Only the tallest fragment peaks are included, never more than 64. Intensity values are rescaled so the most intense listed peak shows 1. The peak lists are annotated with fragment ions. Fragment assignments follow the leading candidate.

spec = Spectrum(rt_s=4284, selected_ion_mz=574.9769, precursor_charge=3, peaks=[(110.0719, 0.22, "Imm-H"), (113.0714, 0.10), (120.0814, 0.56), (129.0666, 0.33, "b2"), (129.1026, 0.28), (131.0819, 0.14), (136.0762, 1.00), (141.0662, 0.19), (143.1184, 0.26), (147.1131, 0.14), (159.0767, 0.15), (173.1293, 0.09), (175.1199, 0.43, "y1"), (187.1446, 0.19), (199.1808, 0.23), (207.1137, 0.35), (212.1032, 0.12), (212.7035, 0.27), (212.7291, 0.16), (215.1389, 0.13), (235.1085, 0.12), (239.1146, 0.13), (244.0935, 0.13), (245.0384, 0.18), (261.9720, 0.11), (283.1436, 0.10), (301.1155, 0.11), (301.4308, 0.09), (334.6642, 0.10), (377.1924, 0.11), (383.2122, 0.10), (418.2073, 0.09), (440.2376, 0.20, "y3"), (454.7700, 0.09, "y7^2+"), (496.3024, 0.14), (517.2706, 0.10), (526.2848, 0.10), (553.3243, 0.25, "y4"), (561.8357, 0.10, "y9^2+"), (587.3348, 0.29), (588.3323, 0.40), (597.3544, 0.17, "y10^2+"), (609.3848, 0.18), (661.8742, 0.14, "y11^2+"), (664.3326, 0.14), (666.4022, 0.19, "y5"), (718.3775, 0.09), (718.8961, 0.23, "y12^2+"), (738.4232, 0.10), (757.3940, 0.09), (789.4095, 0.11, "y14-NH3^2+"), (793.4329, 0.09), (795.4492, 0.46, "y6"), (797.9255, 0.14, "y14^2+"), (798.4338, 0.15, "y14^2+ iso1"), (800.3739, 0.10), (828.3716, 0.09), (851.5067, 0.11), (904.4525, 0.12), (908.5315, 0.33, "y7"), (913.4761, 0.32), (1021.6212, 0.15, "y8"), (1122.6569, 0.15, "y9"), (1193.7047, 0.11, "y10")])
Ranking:
1. GAGTNEATIIEILAH[+57.0215]R [toss-up, 60%]
2. GAGTNEATIIE[+57.0215]ILAHR [long shot, 15%]
The fragments leave the site open.

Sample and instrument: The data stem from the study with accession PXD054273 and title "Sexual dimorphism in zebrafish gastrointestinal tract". Organism: Danio rerio. The protein sample was treated with trypsin for digestion. Tandem mass spectra were obtained on Q Exactive HF by means of HCD fragmentation.